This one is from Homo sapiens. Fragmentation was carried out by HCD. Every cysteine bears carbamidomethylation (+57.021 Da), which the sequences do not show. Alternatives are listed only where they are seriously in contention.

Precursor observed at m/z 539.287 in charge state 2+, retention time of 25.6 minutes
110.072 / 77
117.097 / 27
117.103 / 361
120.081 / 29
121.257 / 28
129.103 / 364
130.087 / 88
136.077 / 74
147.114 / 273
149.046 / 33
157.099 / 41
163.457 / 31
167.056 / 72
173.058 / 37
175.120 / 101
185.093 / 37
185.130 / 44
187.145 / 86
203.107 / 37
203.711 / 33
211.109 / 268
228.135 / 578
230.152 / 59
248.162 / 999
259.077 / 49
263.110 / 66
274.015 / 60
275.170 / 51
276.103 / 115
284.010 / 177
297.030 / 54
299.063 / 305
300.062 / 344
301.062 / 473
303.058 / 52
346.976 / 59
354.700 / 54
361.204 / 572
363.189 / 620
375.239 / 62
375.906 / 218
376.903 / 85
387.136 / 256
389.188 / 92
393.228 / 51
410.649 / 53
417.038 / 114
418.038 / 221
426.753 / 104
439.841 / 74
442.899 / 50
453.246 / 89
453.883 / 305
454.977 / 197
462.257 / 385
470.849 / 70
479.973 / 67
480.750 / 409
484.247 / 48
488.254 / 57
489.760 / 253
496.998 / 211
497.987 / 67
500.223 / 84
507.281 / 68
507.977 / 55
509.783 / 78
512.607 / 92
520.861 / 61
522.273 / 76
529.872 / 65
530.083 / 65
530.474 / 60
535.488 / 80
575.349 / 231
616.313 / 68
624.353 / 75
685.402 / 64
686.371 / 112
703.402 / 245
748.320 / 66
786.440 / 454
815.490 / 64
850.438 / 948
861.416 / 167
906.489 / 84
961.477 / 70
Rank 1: VQM[Oxidation]QLVDTK (secure)
Mods: oxidation on M3; Elemental formula: C45H80N12O16S; Intensity explained: 44%; Backbone bonds with an ion: 6 of 8; Measured neutral mass: 1076.559 Da
Peak annotations: {"y1-H2O": 129.10, "y1-NH3": 130.09, "y1": 147.11, "b2-NH3": 211.11, "b2": 228.14, "y2-H2O": 230.15, "y2": 248.16, "y3": 363.19, "int(M[Oxidation]QL)": 389.19, "y4": 462.26, "y8-H2O 2+": 480.75, "int(M[Oxidation]QLV)": 488.25, "b5": 616.31, "y6-NH3": 686.37, "y6": 703.40, "y7-CH4SO": 786.44, "y7": 850.44, "y8-NH3": 961.48}